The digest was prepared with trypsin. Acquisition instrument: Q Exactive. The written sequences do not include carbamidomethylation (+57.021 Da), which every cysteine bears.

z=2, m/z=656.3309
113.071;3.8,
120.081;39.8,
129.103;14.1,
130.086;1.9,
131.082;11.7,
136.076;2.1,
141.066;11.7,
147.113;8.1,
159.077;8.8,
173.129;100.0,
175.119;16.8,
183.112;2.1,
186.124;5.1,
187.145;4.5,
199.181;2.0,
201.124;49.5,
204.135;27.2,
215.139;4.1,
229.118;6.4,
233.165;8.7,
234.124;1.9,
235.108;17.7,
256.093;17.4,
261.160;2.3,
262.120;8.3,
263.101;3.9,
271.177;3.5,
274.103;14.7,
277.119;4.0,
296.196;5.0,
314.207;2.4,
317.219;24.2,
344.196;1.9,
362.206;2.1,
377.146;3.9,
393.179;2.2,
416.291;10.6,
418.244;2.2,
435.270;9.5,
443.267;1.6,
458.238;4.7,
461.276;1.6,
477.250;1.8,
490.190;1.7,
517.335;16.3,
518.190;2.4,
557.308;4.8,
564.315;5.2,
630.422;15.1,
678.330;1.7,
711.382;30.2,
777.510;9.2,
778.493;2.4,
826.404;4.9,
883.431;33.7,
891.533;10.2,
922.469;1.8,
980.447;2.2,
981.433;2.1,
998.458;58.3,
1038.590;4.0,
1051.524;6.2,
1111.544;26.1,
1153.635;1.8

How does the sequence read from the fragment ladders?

Precursor m/z = 656.3309, charge = 2+, neutral mass = 1310.647 Da.

y-ion series, C-terminus onward, starting at 19.018 (water plus a proton):
y1 175.119: +156.101 = R
y3 435.270: +260.151 = a gap, perhaps F + L/I
y4 564.315: +129.045 = E
y5 711.382: +147.067 = F
y6 826.404: +115.022 = D
y7 883.431: +57.027 = G
y8 998.458: +115.027 = D
y9 1111.544: +113.086 = L/I
From the final y ion to the full peptide (MH+): 200.11 = a gap, perhaps L/I + S, or T + V

Start at 1.007 (a proton) and follow the b series from the N-terminus:
b2 201.124: +200.117 = a gap, perhaps L/I + S, or T + V
b3 314.207: +113.083 = L/I

These singly charged ions give only part of the sequence: <gap 200.117>LDGDFE<gap 260.151>R. I and L are not distinguished.

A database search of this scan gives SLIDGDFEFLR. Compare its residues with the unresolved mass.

The gap of 200.117 is SL, calculated 200.116.
The gap of 260.151 is FL, calculated 260.152.
Its calculated mass is 1310.651 Da, and the precursor gives 1310.647.

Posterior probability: 99%
Fragment assignments: [(120.081, "imm F"), (173.129, "a2"), (175.119, "y1"), (183.112, "b2-H2O"), (201.124, "b2"), (229.118, "int ID"), (233.165, "int FL-CO"), (235.108, "int DF-CO"), (261.160, "int FL"), (263.101, "int DF"), (271.177, "y2-NH3"), (277.119, "int FE"), (296.196, "b3-H2O"), (314.207, "b3"), (418.244, "y3-NH3"), (435.270, "y3"), (564.315, "y4"), (711.382, "y5"), (826.404, "y6"), (883.431, "y7"), (980.447, "y8-H2O"), (981.433, "y8-NH3"), (998.458, "y8"), (1111.544, "y9")]